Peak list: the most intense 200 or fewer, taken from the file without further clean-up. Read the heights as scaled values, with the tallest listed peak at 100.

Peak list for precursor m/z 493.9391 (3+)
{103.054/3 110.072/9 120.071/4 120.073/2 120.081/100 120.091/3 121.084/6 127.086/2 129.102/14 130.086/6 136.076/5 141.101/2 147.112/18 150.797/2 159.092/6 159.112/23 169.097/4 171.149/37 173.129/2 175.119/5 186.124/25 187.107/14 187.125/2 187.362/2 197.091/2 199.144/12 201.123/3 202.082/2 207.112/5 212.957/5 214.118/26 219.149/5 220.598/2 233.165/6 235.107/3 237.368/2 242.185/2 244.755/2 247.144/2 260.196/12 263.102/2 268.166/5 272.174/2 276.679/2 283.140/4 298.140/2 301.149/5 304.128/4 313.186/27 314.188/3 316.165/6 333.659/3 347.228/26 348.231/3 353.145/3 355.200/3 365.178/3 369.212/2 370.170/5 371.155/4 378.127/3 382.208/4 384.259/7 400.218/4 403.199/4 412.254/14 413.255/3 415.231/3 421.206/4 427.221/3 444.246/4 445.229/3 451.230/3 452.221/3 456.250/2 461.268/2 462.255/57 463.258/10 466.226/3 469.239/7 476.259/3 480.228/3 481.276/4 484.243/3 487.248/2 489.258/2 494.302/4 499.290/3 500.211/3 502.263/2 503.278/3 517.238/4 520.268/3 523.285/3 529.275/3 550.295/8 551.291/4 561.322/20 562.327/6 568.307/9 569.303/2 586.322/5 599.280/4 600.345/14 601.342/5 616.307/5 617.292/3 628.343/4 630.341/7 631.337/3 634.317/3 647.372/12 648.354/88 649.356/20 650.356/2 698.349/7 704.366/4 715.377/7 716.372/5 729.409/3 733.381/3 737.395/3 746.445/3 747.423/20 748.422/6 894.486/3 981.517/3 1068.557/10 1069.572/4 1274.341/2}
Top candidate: VVNVSSFVSVN(deam)SLK (prob. 99%)
Formula: C66H110N16O22 | Monoisotopic mass: 1478.7981 Da | Intensity explained: 72% | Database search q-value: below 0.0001 | From protein: Carbonyl reductase [NADPH] 1 (CBR1, Q3SZD7) | Protein positions: 135-148 | Species: Bos taurus | Observed mass: 1478.795 Da | Order not shown by the fragments: none
Assignments:
147.11: y1 +K
260.20: y2 +L
347.23: y3 +S
462.26: y4 +N(deam)
561.32: y5 +V
648.35: y6 +S
747.42: y7 +V
894.49: y8 +F
981.52: y9 +S
1068.56: y10 +S
199.14: b2 +VV
313.19: b3 +N
412.25: b4 +V
499.29: b5 +S
586.32: b6 +S
733.38: b7 +F
129.10: y1-H2O
130.09: y1-NH3
242.19: y2-H2O
444.25: y4-H2O
445.23: y4-NH3
630.34: y6-H2O
316.17: y6-NH3 2+
729.41: y7-H2O
481.28: b5-H2O
568.31: b6-H2O
715.38: b7-H2O
171.15: a2
384.26: a4
159.11: internal VS-CO
169.10: internal VS-H2O
173.13: internal SL-CO
186.12: internal VN-CO
187.11: internal VS
201.12: internal SL
207.11: internal SF-CO
214.12: internal VN
219.15: internal FV-CO
235.11: internal SF
247.14: internal FV
283.14: internal NVS-H2O
301.15: internal NVS
400.22: internal VNVS
421.21: internal VSSF
120.08: imm F
121.08: imm F M+1
187.13: internal VN-CO M+1
314.19: b3 M+1
348.23: y3 M+1
413.26: b4 M+1
463.26: y4 M+1
562.33: y5 M+1
649.36: y6 M+1
650.36: y6 M+2
748.42: y7 M+1

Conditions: Sample organism: Bos taurus. The sample: strain: German Holstein; material: kidney cortex and medulla; medium: total mixed ration, 15% crude protein. The digestion used trypsin. Instrument | Q Exactive HF.